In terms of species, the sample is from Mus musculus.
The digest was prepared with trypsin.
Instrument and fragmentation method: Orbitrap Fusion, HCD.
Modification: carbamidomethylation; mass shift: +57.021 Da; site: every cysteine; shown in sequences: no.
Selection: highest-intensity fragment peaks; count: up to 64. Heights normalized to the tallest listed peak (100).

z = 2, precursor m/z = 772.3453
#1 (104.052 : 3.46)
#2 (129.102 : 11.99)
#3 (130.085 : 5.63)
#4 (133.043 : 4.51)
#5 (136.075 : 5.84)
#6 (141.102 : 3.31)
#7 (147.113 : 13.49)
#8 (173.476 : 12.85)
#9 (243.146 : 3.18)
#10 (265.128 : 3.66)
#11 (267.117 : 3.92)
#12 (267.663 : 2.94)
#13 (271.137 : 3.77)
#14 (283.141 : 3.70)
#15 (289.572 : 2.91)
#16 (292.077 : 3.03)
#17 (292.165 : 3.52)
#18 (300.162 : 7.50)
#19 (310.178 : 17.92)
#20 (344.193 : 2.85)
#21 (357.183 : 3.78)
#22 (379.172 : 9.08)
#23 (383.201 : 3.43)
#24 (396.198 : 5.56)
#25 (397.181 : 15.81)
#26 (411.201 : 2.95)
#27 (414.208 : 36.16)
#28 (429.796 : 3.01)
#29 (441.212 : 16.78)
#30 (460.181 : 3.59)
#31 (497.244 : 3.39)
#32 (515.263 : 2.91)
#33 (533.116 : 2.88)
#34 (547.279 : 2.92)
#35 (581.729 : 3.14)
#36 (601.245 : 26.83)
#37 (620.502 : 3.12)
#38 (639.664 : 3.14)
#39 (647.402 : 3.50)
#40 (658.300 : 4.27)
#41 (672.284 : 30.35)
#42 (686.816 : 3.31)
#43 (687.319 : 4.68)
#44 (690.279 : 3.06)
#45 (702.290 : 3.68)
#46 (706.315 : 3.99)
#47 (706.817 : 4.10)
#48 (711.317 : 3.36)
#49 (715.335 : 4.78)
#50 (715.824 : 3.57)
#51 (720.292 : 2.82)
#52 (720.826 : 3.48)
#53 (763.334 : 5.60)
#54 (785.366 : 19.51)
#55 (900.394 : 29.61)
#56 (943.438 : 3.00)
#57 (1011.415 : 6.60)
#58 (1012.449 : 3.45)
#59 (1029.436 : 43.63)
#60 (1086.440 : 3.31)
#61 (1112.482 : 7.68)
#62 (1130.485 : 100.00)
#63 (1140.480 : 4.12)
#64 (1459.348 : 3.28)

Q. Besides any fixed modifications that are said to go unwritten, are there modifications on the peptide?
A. Yes - a diglycine remnant of ubiquitin on K3.

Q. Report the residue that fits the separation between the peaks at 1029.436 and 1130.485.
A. Subtraction gives 101.049, which matches the residue mass of threonine (T) (101.048).

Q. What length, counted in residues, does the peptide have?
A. 12 residues long.

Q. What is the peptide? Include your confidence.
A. NGK(+114.04)TEDLACMYK (99%)

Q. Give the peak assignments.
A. {"immonium M": 104.052, "y1-H2O": 129.102, "y1-NH3": 130.085, "immonium C(cam)": 133.043, "immonium Y": 136.075, "y1": 147.113, "internal CM": 292.077, "y2-H2O": 292.165, "y2": 310.178, "internal K(+114.04)T": 344.193, "b3-H2O": 396.198, "b3-NH3": 397.181, "b3": 414.208, "y3": 441.212, "b4-H2O": 497.244, "b4": 515.263, "y4": 601.245, "y5": 672.284, "y10(2+)": 686.816, "y10(2+) iso1": 687.319, "b11-H2O(2+)": 690.279, "y11-H2O(2+)": 706.315, "y11-NH3(2+)": 706.817, "precursor-H2O(2+)": 763.334, "y6": 785.366, "y7": 900.394, "b8": 943.438, "y8-H2O": 1011.415, "y8": 1029.436, "b9-NH3": 1086.440, "y9-H2O": 1112.482, "y9": 1130.485}

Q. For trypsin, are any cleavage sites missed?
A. None were missed.

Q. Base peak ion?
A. The identity of the m/z 1130.485 peak is y9: the last 9 residues (TEDLACMYK), charge 1+.

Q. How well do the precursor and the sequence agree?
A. The calculated m/z equals 772.3476; accordingly, the error equals -3.0 ppm.